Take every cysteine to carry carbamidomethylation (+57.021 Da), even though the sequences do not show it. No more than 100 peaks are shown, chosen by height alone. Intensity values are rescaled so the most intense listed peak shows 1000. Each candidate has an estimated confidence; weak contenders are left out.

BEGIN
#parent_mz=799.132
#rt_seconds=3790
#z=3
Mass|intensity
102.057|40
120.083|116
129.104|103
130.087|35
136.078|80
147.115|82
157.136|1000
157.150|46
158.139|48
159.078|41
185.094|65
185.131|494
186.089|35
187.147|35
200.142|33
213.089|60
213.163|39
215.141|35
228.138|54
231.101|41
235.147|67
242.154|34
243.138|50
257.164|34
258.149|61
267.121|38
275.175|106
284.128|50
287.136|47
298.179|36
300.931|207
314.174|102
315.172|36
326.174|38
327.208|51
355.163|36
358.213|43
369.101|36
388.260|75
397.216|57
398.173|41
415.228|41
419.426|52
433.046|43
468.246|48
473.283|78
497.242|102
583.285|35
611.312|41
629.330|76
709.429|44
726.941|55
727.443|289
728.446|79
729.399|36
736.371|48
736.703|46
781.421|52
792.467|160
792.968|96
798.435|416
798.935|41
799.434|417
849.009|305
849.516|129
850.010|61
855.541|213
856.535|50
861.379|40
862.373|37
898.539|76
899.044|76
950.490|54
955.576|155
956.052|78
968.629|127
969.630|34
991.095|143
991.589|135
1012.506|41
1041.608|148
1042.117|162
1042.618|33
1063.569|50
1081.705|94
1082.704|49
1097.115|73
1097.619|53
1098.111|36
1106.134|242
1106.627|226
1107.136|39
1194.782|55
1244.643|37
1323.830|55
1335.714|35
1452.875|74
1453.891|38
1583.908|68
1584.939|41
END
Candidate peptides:
- AIETANVLMEELLIKPEIIQK (99%)
Mods: none; Bond coverage: 17 of 20; Protein's organism: Carnobacterium maltaromaticum; Observed mass: 2394.374 Da
Ion assignments: 147.115 y1, 275.175 y2, 388.260 y3, 727.443 y6, 855.541 y7, 968.629 y8, 1081.705 y9, 1194.782 y10, 1323.830 y11, 1452.875 y12, 726.941 y12^2+, 1583.908 y13, 792.467 y13^2+, 849.009 y14^2+, 898.539 y15^2+, 955.576 y16^2+, 991.095 y17^2+, 1041.608 y18^2+, 1106.134 y19^2+, 185.131 b2, 314.174 b3, 415.228 b4, 129.104 y1-18, 130.087 y1-17, 257.164 y2-18, 258.149 y2-17, 709.429 y6-18, 1097.115 y19-18^2+, 397.216 b4-18, 468.246 b5-18, 583.285 b6-17, 157.136 a2, 186.089 int. AN, 213.089 int. ET-18, 213.163 int. VL, 215.141 int. IE-28, 231.101 int. ET, 242.154 int. IQ, 243.138 int. IE, 287.136 int. TAN, 327.208 int. NVL, 102.057 imm. E, 158.139 a2 13C, 728.446 y6 13C, 792.968 y13^2+ 13C, 849.516 y14^2+ 13C, 850.010 y14^2+ 13C2, 899.044 y15^2+ 13C, 969.630 y8 13C, 991.589 y17^2+ 13C, 1042.117 y18^2+ 13C, 1042.618 y18^2+ 13C2, 1082.704 y9 13C, 1097.619 y19-18^2+ 13C, 1106.627 y19^2+ 13C, 1107.136 y19^2+ 13C2

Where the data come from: Proteolytic enzyme: trypsin. Setup: Q Exactive HF-X, HCD.